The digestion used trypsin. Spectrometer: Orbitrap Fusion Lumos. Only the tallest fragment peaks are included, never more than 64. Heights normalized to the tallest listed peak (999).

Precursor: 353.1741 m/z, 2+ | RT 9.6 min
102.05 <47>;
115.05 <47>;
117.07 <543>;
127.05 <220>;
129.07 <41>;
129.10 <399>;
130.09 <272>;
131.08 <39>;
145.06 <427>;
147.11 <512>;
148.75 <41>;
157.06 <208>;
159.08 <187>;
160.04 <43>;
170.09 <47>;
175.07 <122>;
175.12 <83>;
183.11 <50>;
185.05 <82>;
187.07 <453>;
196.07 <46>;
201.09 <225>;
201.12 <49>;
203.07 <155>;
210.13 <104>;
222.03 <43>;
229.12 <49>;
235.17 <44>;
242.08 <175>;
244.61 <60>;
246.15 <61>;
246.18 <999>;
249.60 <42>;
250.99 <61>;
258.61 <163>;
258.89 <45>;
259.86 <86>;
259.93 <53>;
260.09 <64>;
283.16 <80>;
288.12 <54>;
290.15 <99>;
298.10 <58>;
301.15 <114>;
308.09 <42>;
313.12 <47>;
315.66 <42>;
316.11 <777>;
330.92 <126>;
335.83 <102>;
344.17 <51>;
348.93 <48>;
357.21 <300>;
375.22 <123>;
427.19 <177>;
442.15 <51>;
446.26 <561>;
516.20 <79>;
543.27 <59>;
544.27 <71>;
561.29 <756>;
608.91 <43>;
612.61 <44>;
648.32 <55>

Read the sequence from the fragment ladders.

With m/z 353.1741 and charge 2+, the precursor has a neutral mass of 704.334 Da.

y series (read from the C-terminus; start 19.018, water plus a proton):
y1 147.11: +128.09 = K
y2 246.18: +99.07 = V
y3 375.22: +129.04 = E
y4 446.26: +71.04 = A
y5 561.29: +115.03 = D
y6 648.32: +87.03 = S
Difference between MH+ and the last y ion: 57.02 = G

With a proton (1.007) as the starting point, the b ladder from the N-terminus reads:
b2 145.06: +144.05 = possibly G + S (order not shown)
b3 260.09: +115.03 = D

Spectrum assigned to GSDAEVK (calc. 704.334 Da).

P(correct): 99%
Assigned peaks: 102.05 Imm-E, 117.07 a2, 127.05 b2-H2O, 129.10 y1-H2O, 130.09 y1-NH3, 145.06 b2, 147.11 y1, 159.08 internal DA-CO, 175.07 internal SD-CO, 185.05 internal SD-H2O, 187.07 internal DA, 201.09 internal AE, 201.12 internal EV-CO, 203.07 internal SD, 229.12 internal EV, 242.08 b3-H2O, 246.18 y2, 260.09 b3, 298.10 internal DAE-H2O, 313.12 b4-H2O, 315.66 y6-H2O++, 316.11 internal DAE, 344.17 parent-H2O++, 357.21 y3-H2O, 375.22 y3, 442.15 b5-H2O, 446.26 y4, 543.27 y5-H2O, 561.29 y5, 648.32 y6